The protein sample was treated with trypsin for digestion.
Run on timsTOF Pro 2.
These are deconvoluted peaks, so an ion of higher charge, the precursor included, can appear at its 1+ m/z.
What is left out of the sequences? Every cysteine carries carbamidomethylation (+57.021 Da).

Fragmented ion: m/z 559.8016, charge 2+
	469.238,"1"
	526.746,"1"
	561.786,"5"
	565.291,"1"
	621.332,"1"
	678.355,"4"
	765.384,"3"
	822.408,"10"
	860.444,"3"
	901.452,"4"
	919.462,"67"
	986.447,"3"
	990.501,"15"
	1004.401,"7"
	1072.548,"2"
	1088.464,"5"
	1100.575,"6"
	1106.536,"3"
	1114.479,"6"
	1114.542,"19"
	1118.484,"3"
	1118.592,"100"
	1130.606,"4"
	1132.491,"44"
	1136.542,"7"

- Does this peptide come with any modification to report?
  Modifications to report: none.

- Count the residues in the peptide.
  11 residues in total.

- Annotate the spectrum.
  internal-PGSGAV at 469.238, y5 at 621.332, y6 at 678.355, y7 at 765.384, y8 at 822.408, y9-H2O at 901.452, y9 at 919.462, y10 at 990.501, precursor at 1118.592

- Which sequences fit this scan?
  KAPGSGAVFER 0.99

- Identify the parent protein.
  Centrosomal protein of 85 kDa (Cep85, Q8BMK0), residues 226 to 236.